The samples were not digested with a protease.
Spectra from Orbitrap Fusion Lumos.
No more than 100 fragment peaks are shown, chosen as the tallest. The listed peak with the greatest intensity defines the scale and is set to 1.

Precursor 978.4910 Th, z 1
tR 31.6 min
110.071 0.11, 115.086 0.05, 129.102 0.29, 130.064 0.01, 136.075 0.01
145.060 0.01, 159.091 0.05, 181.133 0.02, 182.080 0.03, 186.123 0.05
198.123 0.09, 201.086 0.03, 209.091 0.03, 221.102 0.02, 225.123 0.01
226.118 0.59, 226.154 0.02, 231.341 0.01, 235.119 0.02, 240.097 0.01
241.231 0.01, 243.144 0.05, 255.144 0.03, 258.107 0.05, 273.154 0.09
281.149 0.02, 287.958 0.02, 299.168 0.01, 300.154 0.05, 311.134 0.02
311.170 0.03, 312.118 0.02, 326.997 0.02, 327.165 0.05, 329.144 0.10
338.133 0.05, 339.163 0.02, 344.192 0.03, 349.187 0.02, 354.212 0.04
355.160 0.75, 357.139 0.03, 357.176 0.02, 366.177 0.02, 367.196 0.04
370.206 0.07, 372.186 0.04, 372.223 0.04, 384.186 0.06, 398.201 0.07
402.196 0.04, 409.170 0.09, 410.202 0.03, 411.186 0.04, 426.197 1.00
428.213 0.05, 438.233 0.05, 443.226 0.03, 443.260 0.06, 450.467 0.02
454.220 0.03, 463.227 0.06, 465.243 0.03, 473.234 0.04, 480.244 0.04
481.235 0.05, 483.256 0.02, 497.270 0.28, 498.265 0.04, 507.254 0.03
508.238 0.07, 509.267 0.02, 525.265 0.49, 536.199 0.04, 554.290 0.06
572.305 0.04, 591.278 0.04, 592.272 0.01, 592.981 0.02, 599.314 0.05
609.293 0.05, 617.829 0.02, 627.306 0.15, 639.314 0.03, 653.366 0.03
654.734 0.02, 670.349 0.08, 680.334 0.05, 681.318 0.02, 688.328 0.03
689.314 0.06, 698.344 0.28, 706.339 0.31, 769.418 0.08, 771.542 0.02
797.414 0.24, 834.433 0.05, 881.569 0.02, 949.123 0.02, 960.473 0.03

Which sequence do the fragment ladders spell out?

Precursor m/z 978.4910 at 1+ works out to 977.484 Da neutral mass.

y series read C-terminus first; origin at water plus a proton (19.018):
y1 182.080: +163.062 = Y
y2 281.149: +99.069 = V
y(n) 706.339: +425.190 = a stretch of undetermined residues
y(n) 834.433: +128.094 = K
The last y ion falls 144.06 short of MH+, which corresponds to a gap that may be G + S (this step gives no order)

Beginning at a proton (1.007), read the b ions from the N-terminus:
b2 145.060: +144.053 = a gap that may be G + S (this step gives no order)
b3 273.154: +128.094 = K
b4 370.206: +97.052 = P
b5 498.265: +128.059 = Q
b6 627.306: +129.041 = E
b7 698.344: +71.038 = A
b8 797.414: +99.070 = V
Final b -> MH+ less water: 163.07 = Y

These steps get as far as [144.053 Da]KPQEAVY, leaving the gaps open.

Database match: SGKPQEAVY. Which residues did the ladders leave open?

SG weighs 144.053, for the gap of 144.053.
Whole peptide: calculated 977.482 Da, measured 977.484.

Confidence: near certain, 99%
Peak assignments:
136.08,imm Y
145.06,b2
182.08,y1
273.15,b3
281.15,y2
300.15,int EAV
311.13,int QEA-H2O
329.14,int QEA
354.21,int KPQ
355.16,int PQE
370.21,b4
426.20,int PQEA
428.21,int QEAV
483.26,int KPQE
498.27,b5
525.27,int PQEAV
591.28,y5-H2O
599.31,a6
627.31,b6
670.35,a7
680.33,b7-H2O
681.32,b7-NH3
688.33,y6-H2O
689.31,y6-NH3
698.34,b7
706.34,y6
769.42,a8
797.41,b8
834.43,y7
960.47,precursor-H2O